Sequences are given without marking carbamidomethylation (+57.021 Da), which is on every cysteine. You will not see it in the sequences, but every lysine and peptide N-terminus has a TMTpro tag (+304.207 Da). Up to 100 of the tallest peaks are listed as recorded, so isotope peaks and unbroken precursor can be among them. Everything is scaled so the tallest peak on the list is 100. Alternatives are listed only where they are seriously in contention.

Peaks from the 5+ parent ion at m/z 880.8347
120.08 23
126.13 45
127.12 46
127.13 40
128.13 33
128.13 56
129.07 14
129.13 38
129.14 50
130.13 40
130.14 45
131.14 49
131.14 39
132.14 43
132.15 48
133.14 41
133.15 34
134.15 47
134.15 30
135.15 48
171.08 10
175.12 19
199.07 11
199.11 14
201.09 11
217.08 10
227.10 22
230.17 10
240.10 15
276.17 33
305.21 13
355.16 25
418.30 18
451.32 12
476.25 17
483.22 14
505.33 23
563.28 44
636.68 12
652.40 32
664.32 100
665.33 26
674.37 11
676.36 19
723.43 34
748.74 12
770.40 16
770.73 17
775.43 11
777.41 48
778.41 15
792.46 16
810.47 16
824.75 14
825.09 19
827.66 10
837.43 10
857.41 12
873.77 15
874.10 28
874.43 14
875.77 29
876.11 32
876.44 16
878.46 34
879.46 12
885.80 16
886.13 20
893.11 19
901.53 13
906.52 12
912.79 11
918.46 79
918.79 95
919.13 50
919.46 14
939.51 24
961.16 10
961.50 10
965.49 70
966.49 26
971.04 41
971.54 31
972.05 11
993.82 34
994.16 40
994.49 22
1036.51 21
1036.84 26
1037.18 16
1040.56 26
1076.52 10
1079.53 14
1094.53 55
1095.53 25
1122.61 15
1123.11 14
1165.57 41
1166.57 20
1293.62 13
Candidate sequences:
#1 LSFASETPLEKEPHS[Phospho]PADQPEQQAESTLTSAETR, probability 0.99
PTMs: phosphorylation on S15; Chemical formula: C173[13C]14H298N45[15N]4O70P; Monoisotopic mass: 4399.1354 Da; Precursor mass error: +0.4 ppm; Protein: Zinc finger protein 106 (ZNF106, Q9H2Y7); Protein positions: 1314-1347; Species: Homo sapiens
Fragment matches:
mz,ion
120.08,Imm-F
126.13,tag reporter
127.12,tag reporter
127.13,tag reporter
128.13,tag reporter
128.13,tag reporter
129.13,tag reporter
129.14,tag reporter
130.13,tag reporter
130.14,tag reporter
131.14,tag reporter
131.14,tag reporter
132.14,tag reporter
132.15,tag reporter
133.14,tag reporter
133.15,tag reporter
134.15,tag reporter
134.15,tag reporter
135.15,tag reporter
175.12,y1+
199.07,internal SE-H2O
199.11,internal TP
201.09,internal AE
217.08,internal SE
227.10,internal EP
276.17,y2+
305.21,tag ion
355.16,internal QPE
418.30,b1+
476.25,y4+
483.22,internal QPEQ
505.33,b2+
563.28,y5+
652.40,b3+
664.32,y6+
665.33,y6+ M+1
723.43,b4+
777.41,y7+
778.41,y7+ M+1
792.46,b5-H2O+
810.47,b5+
837.43,b17+++
875.77,b18+++
876.11,b18+++ M+1
876.44,b18+++ M+2
878.46,y8+
879.46,y8+ M+1
901.53,internal PLEKE
906.52,b11++
918.46,b19+++
918.79,b19+++ M+1
919.13,b19+++ M+2
919.46,b19+++ M+3
939.51,b6+
965.49,y9+
966.49,y9+ M+1
971.04,b12++
971.54,b12++ M+1
972.05,b12++ M+2
993.82,b21+++
994.16,b21+++ M+1
994.49,b21+++ M+2
1036.51,b22+++
1036.84,b22+++ M+1
1037.18,b22+++ M+2
1040.56,b7+
1076.52,y10-H2O+
1094.53,y10+
1095.53,y10+ M+1
1122.61,b15-H3PO4++
1123.11,b15-H3PO4++ M+1
1165.57,y11+
1166.57,y11+ M+1
1293.62,y12+

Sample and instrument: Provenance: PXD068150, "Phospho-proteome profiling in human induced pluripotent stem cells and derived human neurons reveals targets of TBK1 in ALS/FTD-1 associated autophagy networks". Sampled organism(s): Homo sapiens. The study identifies TBK1 phosphorylation targets linked to ALS/FTD by comparing isogenic induced pluripotent stem cell lines with different TBK1 genotypes, both as proliferating stem cells and as induced excitatory neurons. Samples were multiplexed with TMTpro 18-plex labels and analysed by phosphoproteomics normalised to protein abundance. Experimental condition: method: TMTpro 18-plex, Orbitrap HCD MS2. Proteins were cut into peptides with trypsin. The fragments were produced by HCD.